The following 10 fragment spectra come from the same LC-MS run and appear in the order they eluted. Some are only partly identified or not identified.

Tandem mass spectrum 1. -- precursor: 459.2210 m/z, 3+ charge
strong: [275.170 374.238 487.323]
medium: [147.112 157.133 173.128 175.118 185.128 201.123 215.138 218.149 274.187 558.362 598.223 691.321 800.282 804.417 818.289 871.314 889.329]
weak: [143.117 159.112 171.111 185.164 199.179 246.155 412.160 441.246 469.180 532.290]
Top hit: EYHGESDALVGAK
Assignment confidence: 99%
Monoisotopic mass: 1374.6416 Da; Precursor mass error: -0.3 ppm; Matched intensity: 75%; Measured neutral mass: 1374.641 Da; Order not shown by the fragments: E1-D7
Peaks accounted for: 147.112 (y1) | 157.133 (internal-AL-CO) | 185.128 (internal-AL) | 201.123 (y2-NH3) | 218.149 (y2) | 275.170 (y3) | 374.238 (y4) | 412.160 (b3-H2O) | 469.180 (b4-H2O) | 487.323 (y5) | 558.362 (y6) | 598.223 (b5-H2O) | 800.282 (b7-H2O) | 818.289 (b7) | 871.314 (b8-H2O) | 889.329 (b8)

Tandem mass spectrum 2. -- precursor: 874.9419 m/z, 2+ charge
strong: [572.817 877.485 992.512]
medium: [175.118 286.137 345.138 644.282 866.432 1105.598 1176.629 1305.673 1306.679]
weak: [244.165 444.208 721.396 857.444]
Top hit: ASGEVEAIDGVTGRYPK
Assignment confidence: 99%
Monoisotopic mass: 1747.8741 Da; Precursor mass error: -2.8 ppm; Matched intensity: 82%; Measured neutral mass: 1747.869 Da; Order not shown by the fragments: A1-E4, G10-V11, T12-Y15, P16-K17
Peaks accounted for: 244.165 (y2) | 286.137 (internal-GEV) | 345.138 (b4) | 444.208 (b5) | 644.282 (b7) | 721.396 (y6) | 866.432 (precursor-NH3^2) | 877.485 (y8) | 992.512 (y9) | 1105.598 (y10) | 1176.629 (y11) | 1305.673 (y12) | 1306.679 (y12 iso1)

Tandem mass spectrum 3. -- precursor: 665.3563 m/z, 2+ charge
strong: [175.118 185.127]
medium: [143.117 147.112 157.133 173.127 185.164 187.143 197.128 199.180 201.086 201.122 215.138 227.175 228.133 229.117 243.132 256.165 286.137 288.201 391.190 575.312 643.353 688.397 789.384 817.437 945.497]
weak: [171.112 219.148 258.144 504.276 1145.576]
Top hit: LAAEQEIAISER
Assignment confidence: 50%
Other candidates: IAAEQEIAISER (prob. 50%)
Leucine and isoleucine cannot be told apart here.
Measured neutral mass: 1328.698 Da
Peaks accounted for for the leading candidate: 157.133 (a2) | 173.127 (internal-IS-CO) | 175.118 (y1) | 185.127 (b2) | 201.086 (internal-AE) | 201.122 (internal-IS) | 215.138 (internal-EI-CO) | 243.132 (internal-EI) | 256.165 (b3) | 391.190 (y3) | 504.276 (y4) | 575.312 (y5) | 688.397 (y6) | 817.437 (y7) | 945.497 (y8) | 1145.576 (y10)

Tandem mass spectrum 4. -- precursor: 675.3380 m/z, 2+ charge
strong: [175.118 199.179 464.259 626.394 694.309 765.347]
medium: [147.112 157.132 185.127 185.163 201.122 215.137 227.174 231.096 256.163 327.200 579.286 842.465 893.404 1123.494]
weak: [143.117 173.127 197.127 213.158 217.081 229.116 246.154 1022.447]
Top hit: LLTEQADDFAAR
Assignment confidence: 99%
Monoisotopic mass: 1348.6623 Da; Precursor mass error: -0.6 ppm; Matched intensity: 70%; Measured neutral mass: 1348.661 Da; Order not shown by the fragments: F9-A10
Peaks accounted for: 175.118 (y1) | 197.127 (internal-LT-H2O) | 199.179 (a2) | 215.137 (internal-LT) | 227.174 (b2) | 231.096 (internal-TE) | 246.154 (y2) | 464.259 (y4) | 579.286 (y5) | 694.309 (y6) | 765.347 (y7) | 893.404 (y8) | 1022.447 (y9) | 1123.494 (y10)

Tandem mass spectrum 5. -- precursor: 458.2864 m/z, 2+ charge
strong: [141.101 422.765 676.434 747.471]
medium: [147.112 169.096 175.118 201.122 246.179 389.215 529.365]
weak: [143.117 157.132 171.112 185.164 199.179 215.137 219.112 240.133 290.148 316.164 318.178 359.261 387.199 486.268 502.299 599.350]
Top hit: APAFAVIVK
Assignment confidence: 99%
Monoisotopic mass: 914.5589 Da; Precursor mass error: -0.8 ppm; Matched intensity: 88%; Measured neutral mass: 914.558 Da; Order not shown by the fragments: A5-V6
Peaks accounted for: 141.101 (a2) | 143.117 (internal-AV-CO) | 147.112 (y1) | 169.096 (b2) | 171.112 (internal-AV) | 219.112 (internal-AF) | 240.133 (b3) | 246.179 (y2) | 290.148 (internal-AFA) | 316.164 (internal-PAF) | 318.178 (internal-FAV) | 359.261 (y3) | 387.199 (b4) | 389.215 (internal-AFAV) | 422.765 (y8^2) | 486.268 (internal-PAFAV) | 529.365 (y5) | 599.350 (internal-PAFAVI) | 676.434 (y6) | 747.471 (y7)

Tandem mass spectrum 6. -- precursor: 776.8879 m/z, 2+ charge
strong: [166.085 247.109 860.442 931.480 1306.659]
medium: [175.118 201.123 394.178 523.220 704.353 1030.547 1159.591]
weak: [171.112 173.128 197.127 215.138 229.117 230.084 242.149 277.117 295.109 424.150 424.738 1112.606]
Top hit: VM[Oxidation]FEVAGVSEEIAR
Assignment confidence: 99%
Monoisotopic mass: 1551.7603 Da; Precursor mass error: +0.6 ppm; Matched intensity: 82%; Measured neutral mass: 1551.761 Da; Order not shown by the fragments: V1-M2, G7-V8, S9-A13
Peaks accounted for: 171.112 (internal-VA) | 175.118 (y1) | 201.123 (internal-EV-CO) | 229.117 (internal-EV) | 247.109 (b2) | 277.117 (internal-FE) | 295.109 (internal-M[Oxidation]F) | 394.178 (b3) | 424.150 (internal-M[Oxidation]FE) | 523.220 (b4) | 704.353 (y6) | 860.442 (y8) | 931.480 (y9) | 1030.547 (y10) | 1159.591 (y11) | 1306.659 (y12)

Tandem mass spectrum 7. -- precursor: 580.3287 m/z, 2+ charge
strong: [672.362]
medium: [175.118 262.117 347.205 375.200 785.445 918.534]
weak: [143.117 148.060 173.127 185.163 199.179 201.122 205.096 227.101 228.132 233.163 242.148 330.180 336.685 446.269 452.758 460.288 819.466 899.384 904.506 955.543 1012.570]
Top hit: FGGIIPEIASR
Assignment confidence: 99%
Monoisotopic mass: 1158.6397 Da; Precursor mass error: +2.7 ppm; Matched intensity: 79%; Measured neutral mass: 1158.643 Da; Order not shown by the fragments: P6-E7, I8-S10
Peaks accounted for: 175.118 (y1) | 205.096 (b2) | 227.101 (internal-PE) | 228.132 (internal-GGI) | 262.117 (b3) | 336.685 (y6^2) | 347.205 (a4) | 375.200 (b4) | 446.269 (y4) | 672.362 (y6) | 785.445 (y7) | 955.543 (y9) | 1012.570 (y10)

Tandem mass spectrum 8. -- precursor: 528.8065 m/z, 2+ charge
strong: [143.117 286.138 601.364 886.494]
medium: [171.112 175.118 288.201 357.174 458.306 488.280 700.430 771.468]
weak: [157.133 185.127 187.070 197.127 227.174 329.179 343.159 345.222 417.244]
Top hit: GIDAVLAEIR
Assignment confidence: 99%
Monoisotopic mass: 1055.5975 Da; Precursor mass error: +0.9 ppm; Matched intensity: 94%; Measured neutral mass: 1055.598 Da; Order not shown by the fragments: G1-I2
Peaks accounted for: 143.117 (a2) | 157.133 (internal-LA-CO) | 171.112 (b2) | 175.118 (y1) | 185.127 (internal-LA) | 187.070 (internal-DA) | 286.138 (b3) | 288.201 (y2) | 329.179 (a4) | 357.174 (b4) | 417.244 (y3) | 488.280 (y4) | 601.364 (y5) | 700.430 (y6) | 771.468 (y7) | 886.494 (y8)

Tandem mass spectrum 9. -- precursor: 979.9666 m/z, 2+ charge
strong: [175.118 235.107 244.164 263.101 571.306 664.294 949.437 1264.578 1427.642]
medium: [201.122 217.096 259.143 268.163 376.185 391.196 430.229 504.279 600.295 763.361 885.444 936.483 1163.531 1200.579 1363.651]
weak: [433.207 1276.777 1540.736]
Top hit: GVDFLYTDVWVSM[Oxidation]GEPK
Assignment confidence: 99%
Monoisotopic mass: 1957.9132 Da; Precursor mass error: +2.8 ppm; Matched intensity: 70%; Measured neutral mass: 1957.919 Da; Order not shown by the fragments: G1-F4, D8-V9, S12-M13, G14-E15, P16-K17
Peaks accounted for: 235.107 (internal-DF-CO) | 244.164 (y2) | 263.101 (internal-DF) | 376.185 (internal-DFL) | 430.229 (y4) | 600.295 (y6-CH4SO) | 664.294 (y6) | 763.361 (y7) | 885.444 (y8-CH4SO) | 949.437 (y8) | 1163.531 (y10) | 1200.579 (y11-CH4SO) | 1264.578 (y11) | 1363.651 (y12-CH4SO) | 1427.642 (y12) | 1540.736 (y13)

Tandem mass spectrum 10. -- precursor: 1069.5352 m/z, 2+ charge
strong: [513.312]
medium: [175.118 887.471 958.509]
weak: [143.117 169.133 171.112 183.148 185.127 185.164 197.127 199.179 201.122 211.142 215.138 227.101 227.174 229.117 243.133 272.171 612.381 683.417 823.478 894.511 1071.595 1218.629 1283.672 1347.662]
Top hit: GITSGFDIEM[Oxidation]LAGM[Oxidation]AVPLQR
Assignment confidence: 99%
Monoisotopic mass: 2137.0548 Da; Precursor mass error: +0.5 ppm; Matched intensity: 93%; Measured neutral mass: 2137.056 Da; Order not shown by the fragments: G1-I2, T3-I8, G13-M14, P17-Q19
Peaks accounted for: 143.117 (a2) | 169.133 (internal-VP-CO) | 171.112 (b2) | 175.118 (y1) | 183.148 (internal-PL-CO) | 185.127 (internal-LA) | 197.127 (internal-VP) | 201.122 (internal-DI-CO) | 211.142 (internal-PL) | 215.138 (internal-IT) | 229.117 (internal-DI) | 243.133 (internal-IE) | 513.312 (y4) | 612.381 (y5) | 683.417 (y6) | 823.478 (y8-CH4SO) | 887.471 (y8) | 894.511 (y9-CH4SO) | 958.509 (y9) | 1071.595 (y10) | 1218.629 (y11) | 1283.672 (y12-CH4SO) | 1347.662 (y12)

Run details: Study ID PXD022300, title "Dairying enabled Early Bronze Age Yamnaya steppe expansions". Ancient dental calculus from individuals of the western Eurasian steppe, from the Eneolithic to the Late Bronze Age, was analysed by shotgun palaeoproteomics. The aim was to detect dietary milk proteins and their animal source, and to test whether dairying began at the start of the Early Bronze Age. Each run is one individual's calculus extract. Sample details: organism: Homo sapiens; material: dental calculus (ancient). The peptides come from proteins digested with trypsin. Source instrument: Q Exactive HF.